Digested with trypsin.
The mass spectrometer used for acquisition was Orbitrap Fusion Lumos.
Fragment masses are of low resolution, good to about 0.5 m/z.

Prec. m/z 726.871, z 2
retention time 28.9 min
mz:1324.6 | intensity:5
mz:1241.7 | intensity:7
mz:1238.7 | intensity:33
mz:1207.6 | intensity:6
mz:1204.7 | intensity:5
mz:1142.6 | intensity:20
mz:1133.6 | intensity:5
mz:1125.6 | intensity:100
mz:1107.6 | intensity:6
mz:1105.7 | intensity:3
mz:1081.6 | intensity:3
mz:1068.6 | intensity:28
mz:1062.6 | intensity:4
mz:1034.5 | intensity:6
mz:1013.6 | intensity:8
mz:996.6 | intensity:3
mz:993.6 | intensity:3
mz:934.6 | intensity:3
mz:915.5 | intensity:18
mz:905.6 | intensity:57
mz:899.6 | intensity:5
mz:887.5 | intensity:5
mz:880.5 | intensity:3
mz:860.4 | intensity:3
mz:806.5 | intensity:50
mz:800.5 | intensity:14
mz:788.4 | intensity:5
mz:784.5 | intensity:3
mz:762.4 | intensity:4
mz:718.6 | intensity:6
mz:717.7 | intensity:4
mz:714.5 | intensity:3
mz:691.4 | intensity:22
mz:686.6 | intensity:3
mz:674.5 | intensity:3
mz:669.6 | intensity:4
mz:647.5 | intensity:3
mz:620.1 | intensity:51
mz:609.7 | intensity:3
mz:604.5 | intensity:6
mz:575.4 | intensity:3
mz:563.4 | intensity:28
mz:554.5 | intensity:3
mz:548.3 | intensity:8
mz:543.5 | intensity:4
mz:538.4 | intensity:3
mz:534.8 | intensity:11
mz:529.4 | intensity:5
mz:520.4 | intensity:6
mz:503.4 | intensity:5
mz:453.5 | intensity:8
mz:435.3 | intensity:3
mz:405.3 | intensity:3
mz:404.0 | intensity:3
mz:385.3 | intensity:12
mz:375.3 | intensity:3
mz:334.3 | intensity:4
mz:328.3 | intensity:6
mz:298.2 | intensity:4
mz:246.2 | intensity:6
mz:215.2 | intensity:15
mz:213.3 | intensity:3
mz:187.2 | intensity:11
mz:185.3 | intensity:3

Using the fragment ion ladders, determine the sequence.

The precursor ion at m/z 726.871 carries charge 2+, so its neutral mass is 1451.727 Da.

y series, reading in from the C-terminus, initial value water plus a proton (19.018):
y2 246.2: +227.2 = possibly A + R, or K/Q + V, or L/I + N (order not shown)
y3 375.3: +129.1 = E
y4 503.4: +128.1 = K/Q
y5 604.5: +101.1 = T
y6 691.4: +86.9 = S
y7 806.5: +115.1 = D
y8 905.6: +99.1 = V
y9 1068.6: +163.0 = Y
y10 1125.6: +57.0 = G
y11 1238.7: +113.1 = L/I
Last y ion to MH+: 214.0 = possibly D + V, or L/I + T (order not shown)

With a proton (1.007) as the starting point, the b ladder from the N-terminus reads:
b2 215.2: +214.2 = possibly D + V, or L/I + T (order not shown)
b3 328.3: +113.1 = L/I
b4 385.3: +57.0 = G
b5 548.3: +163.0 = Y
b6 647.5: +99.2 = V
b7 762.4: +114.9 = D
b? 1207.6: +445.2 = an unread stretch
End of the b ladder to MH+ - H2O: 227.1 = possibly A + R, or K/Q + V, or L/I + N (order not shown)

These singly charged ions give only part of the sequence: <214.2>LGYVDST(K/Q)E<227.2>. I and L are not distinguished.

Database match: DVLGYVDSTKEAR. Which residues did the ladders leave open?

214.2 Da is DV, whose residues add up to 214.095.
227.2 Da is AR, whose residues add up to 227.138.
The peptide's calculated mass is 1451.726 Da.

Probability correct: 0.99
Fragment assignments:
246.2  y_2
375.3  y_3
503.4  y_4
604.5  y_5
691.4  y_6
806.5  y_7
905.6  y_8
453.5  y_8(2+)
1068.6  y_9
534.8  y_9(2+)
1125.6  y_10
563.4  y_10(2+)
1238.7  y_11
620.1  y_11(2+)
669.6  y_12(2+)
215.2  b_2
328.3  b_3
385.3  b_4
548.3  b_5
647.5  b_6
762.4  b_7
1207.6  b_11
674.5  y_6-17
788.4  y_7-18
887.5  y_8-18
1107.6  y_10-18
187.2  a_2
520.4  a_5